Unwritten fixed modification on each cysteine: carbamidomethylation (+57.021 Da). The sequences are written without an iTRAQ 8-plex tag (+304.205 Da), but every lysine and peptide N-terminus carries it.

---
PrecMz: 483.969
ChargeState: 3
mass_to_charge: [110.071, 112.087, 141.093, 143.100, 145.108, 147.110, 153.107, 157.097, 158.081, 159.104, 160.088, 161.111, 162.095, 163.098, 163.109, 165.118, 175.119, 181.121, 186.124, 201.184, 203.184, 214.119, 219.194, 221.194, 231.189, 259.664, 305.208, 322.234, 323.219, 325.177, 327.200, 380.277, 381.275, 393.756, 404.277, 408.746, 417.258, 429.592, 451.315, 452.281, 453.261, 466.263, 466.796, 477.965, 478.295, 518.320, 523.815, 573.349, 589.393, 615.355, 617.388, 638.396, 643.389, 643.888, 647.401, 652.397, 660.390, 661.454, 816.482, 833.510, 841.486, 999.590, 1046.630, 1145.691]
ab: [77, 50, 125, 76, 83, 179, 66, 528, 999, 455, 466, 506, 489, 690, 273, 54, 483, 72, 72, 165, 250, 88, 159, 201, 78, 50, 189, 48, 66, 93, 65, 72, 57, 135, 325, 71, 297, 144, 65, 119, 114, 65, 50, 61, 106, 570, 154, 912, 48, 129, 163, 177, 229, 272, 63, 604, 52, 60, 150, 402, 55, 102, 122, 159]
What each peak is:
- 112.087: imm R-NH3
- 175.119: y1
- 404.277: b1
- 408.746: y4-NH3^2
- 417.258: y4^2
- 466.796: y5^2
- 477.965: parent-H2O^3
- 478.295: parent-NH3^3
- 518.320: b2
- 523.815: y6^2
- 589.393: a3
- 617.388: b3
- 638.396: b6^2
- 816.482: y4-NH3
- 833.510: y4
- 1046.630: y6
Peptide call: VNVPKER, probability 95%
Modifications: only the fixed ones
Theoretical neutral mass: 1448.8925 Da
Matched intensity: 24%
Protein: 60S ribosomal protein L44 (PTTT1_LOCUS53176, A0A8J9SIS5)
Residues: 2-8
Organism: Phaeodactylum tricornutum
Precursor neutral mass: 1448.885 Da
Residues the ladder does not order: P4-E6

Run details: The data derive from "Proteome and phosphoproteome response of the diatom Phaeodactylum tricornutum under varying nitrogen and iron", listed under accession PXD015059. The material is from Phaeodactylum tricornutum. Digestion protease: trypsin. Tandem mass spectra were obtained on LTQ Orbitrap Velos.